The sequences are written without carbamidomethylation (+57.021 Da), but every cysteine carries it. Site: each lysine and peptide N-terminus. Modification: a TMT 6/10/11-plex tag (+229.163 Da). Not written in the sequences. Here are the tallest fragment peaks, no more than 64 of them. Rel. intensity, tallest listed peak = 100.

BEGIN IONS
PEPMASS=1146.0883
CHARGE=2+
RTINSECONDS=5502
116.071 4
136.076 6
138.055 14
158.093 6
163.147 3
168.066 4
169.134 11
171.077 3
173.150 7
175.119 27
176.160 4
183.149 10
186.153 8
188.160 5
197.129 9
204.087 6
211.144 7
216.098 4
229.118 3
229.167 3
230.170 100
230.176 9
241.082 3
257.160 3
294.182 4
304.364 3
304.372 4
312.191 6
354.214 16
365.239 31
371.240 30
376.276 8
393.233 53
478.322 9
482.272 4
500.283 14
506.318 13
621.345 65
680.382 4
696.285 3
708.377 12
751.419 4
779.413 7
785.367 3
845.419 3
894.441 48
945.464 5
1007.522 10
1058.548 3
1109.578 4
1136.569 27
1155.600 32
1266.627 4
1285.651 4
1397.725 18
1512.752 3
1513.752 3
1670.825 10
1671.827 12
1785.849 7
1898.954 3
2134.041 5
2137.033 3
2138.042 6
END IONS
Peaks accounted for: 175.119 [y1+ +R]; 371.240 [y3+ +PV]; 500.283 [y4+ +E]; 945.464 [y8+]; 1058.548 [y9+ +I]; 1155.600 [y10+ +P]; 1397.725 [y12+ +LE]; 1512.752 [y13+ +D]; 1670.825 [y15+ +SA]; 1785.849 [y16+ +D]; 393.233 [b1+ +Y]; 506.318 [b2+ +I]; 621.345 [b3+ +D]; 708.377 [b4+ +S]; 779.413 [b5+ +A]; 894.441 [b6+ +D]; 1007.522 [b7+ +L]; 1136.569 [b8+ +E]; 158.093 [y1-NH3+]; 257.160 [y2-NH3+]; 354.214 [y3-NH3+]; 482.272 [y4-H2O+]; 1266.627 [y11-H2O+]; 365.239 [a1+]; 478.322 [a2+]; 680.382 [a4+]; 751.419 [a5+]; 169.134 [int. PV-CO]; 183.149 [int. PI-CO]; 197.129 [int. PV]; 211.144 [int. PI]; 216.098 [int. SQ]; 229.118 [int. ID]; 294.182 [int. PIT-H2O]; 312.191 [int. PIT]; 136.076 [immonium Y]; 230.170 [cleaved tag]; 1513.752 [y13+ isotope]; 1671.827 [y15+ isotope]
Leading candidate: YIDSADLEPITSQEEPVR (99%)
Modifications: only the fixed ones | Chemical formula: C97[13C]4H160N23[15N]O36 | Monoisotopic mass: 2290.1532 Da | Precursor mass error: +3.9 ppm | Matched intensity: 84% | From protein: CTP synthase 1 (CTPS1, P17812) | Organism: Homo sapiens | Observed mass: 2290.162 Da | Order not shown by the fragments: T11-E14, P16-V17

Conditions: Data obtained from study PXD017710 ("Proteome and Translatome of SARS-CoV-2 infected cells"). Species sampled: Homo sapiens. Sample conditions: run type: fraction series; material: cells; fraction: 2. Proteolysis: trypsin. Which instrument and fragmentation? Q Exactive HF and HCD.